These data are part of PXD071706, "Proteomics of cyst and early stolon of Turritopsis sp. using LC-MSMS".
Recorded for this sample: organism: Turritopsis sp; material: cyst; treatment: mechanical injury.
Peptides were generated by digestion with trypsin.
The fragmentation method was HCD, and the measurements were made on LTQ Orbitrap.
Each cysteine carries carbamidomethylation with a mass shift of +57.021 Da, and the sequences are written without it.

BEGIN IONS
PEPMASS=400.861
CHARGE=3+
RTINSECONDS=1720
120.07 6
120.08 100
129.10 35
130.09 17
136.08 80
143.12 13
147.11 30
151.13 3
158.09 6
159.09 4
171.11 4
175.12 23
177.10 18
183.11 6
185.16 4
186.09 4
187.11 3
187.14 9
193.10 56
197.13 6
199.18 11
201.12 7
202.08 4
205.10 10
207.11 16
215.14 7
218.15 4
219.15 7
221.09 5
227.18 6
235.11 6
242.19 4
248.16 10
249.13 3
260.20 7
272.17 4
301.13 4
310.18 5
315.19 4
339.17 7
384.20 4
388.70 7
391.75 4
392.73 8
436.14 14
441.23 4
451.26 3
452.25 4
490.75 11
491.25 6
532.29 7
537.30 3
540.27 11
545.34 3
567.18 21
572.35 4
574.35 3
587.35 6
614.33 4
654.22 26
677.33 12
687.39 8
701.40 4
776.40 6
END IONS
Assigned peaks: 120.08 -> F immonium | 129.10 -> y1-H2O | 130.09 -> y1-NH3 | 136.08 -> Y immonium | 147.11 -> y1 | 177.10 -> GF-CO internal | 193.10 -> a2 | 205.10 -> GF internal | 221.09 -> b2 | 248.16 -> y2 | 301.13 -> HY internal | 339.17 -> y5 2+ | 384.20 -> FVH internal | 388.70 -> y6 2+ | 441.23 -> GFVH internal | 490.75 -> y8 2+ | 540.27 -> y4 | 677.33 -> y5 | 776.40 -> y6
Hits:
- GYGFVHYETK: 0.99
Molecular formula: C57H77N13O16
Bonds covered: 6 of 9
Precursor neutral mass: 1199.561 Da